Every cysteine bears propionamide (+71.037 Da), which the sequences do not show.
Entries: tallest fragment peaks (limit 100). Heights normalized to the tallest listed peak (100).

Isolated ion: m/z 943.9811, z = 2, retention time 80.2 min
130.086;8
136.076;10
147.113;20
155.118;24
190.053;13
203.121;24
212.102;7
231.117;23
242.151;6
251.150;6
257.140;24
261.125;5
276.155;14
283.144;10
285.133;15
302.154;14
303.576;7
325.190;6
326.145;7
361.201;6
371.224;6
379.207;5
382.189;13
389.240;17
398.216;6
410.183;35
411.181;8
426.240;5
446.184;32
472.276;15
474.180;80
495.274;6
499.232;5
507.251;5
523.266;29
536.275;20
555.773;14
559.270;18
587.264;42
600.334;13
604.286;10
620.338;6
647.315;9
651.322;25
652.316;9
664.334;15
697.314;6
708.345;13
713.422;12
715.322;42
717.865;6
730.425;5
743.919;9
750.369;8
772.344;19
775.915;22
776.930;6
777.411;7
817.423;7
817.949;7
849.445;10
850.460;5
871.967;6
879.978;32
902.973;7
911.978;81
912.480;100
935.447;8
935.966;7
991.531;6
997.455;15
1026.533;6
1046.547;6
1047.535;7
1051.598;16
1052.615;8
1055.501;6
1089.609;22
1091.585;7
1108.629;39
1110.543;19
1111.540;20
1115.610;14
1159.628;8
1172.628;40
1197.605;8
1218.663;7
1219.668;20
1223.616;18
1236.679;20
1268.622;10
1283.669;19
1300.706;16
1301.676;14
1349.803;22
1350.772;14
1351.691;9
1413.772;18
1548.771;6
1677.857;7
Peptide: (+42.01)-M(+15.99)FHLQGPQLLQM(+15.99)LEK (prob. 99%)
Modifications: acetylation on the N-terminus, oxidation on M1 and oxidation on M12
Calculated monoisotopic mass: 1885.9430 Da
Precursor error: +2.4 ppm
Explained intensity: 63%
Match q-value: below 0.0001
Observed mass: 1885.948 Da
Peak annotations: 130.09: y1-17, 147.11: y1, 190.05: b1, 276.16: y2, 371.22: y3-18, 379.21: int HLQ, 389.24: y3, 398.22: int FHL, 410.18: b3-64, 446.18: a3, 472.28: y4-64, 474.18: b3, 499.23: b8(2+), 523.27: b4-64, 536.28: y4, 555.77: b9(2+), 559.27: a4, 587.26: b4, 600.33: y5-64, 651.32: b5-64, 664.33: y5, 697.31: b5-18, 708.35: b6-64, 713.42: y6-64, 715.32: b5, 743.92: y13-64(2+), 772.34: b6, 775.92: y13(2+), 777.41: y6, 849.45: y14(2+), 911.98: p-64(2+), 912.48: p-64(2+) M+1, 997.46: b8, 1046.55: b9-64, 1108.63: y10-64, 1110.54: b9, 1111.54: b9 M+1, 1115.61: y9, 1159.63: b10-64, 1172.63: y10, 1223.62: b10, 1283.67: y11-17, 1300.71: y11, 1351.69: b11, 1413.77: y12

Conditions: The sample originates from Bos taurus. The sample: strain: German Holstein; material: kidney cortex and medulla; medium: total mixed ration, 15% crude protein. Cleaved with trypsin. Recorded on Q Exactive HF.